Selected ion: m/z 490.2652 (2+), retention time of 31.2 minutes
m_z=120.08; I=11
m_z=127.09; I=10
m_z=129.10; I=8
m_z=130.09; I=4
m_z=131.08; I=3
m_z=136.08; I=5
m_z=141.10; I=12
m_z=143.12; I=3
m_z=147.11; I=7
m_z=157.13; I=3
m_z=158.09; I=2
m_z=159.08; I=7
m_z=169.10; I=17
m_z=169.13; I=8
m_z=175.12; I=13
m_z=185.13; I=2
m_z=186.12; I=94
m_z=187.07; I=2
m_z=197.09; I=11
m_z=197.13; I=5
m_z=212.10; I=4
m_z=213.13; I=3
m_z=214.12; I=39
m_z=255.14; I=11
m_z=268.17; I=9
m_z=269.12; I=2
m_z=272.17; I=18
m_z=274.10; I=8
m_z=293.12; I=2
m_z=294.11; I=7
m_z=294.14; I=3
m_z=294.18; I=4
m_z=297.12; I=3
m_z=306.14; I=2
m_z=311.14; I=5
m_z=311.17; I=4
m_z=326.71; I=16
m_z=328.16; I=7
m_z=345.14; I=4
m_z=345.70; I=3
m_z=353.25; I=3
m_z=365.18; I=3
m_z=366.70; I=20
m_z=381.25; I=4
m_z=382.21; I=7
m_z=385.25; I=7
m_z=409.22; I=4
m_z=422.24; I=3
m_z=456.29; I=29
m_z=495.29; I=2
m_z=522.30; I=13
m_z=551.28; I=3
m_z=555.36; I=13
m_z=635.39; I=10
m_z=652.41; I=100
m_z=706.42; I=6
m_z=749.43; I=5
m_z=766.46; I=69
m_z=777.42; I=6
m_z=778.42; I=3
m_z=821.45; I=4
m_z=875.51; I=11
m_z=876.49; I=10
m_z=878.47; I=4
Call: TGDIALAYR
Conf.: 85%
Not ruled out: TGDAILAYR - 5%
Chemical formula: C43H70N12O14; Calculated monoisotopic mass: 978.5134 Da; Matched intensity: 9%; Bond coverage: 6 of 8; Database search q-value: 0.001; Observed mass: 978.516 Da
Peak identities, taking the likeliest candidate: 522.30 (y4), 175.12 (y1), 274.10 (b3), 159.08 (b2), 706.42 (y6), 136.08 (imm. Y), 409.22 (y3), 821.45 (y7), 878.47 (y8), 131.08 (a2), 158.09 (y1-17)
Likely co-fragmented peptide: NVNPVALPR (2+), giving 214.12 (b2), 272.17 (y2), 328.16 (b3), 385.25 (y3), 456.29 (y4), 555.36 (y5), 652.41 (y6), 766.46 (y7)

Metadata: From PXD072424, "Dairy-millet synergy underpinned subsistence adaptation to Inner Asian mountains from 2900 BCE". Sample details: organism: Homo sapiens; material: dental calculus; extract: EDTA demineralization, FASP tryptic digest. Enzyme: trypsin. Acquired on Q Exactive HF.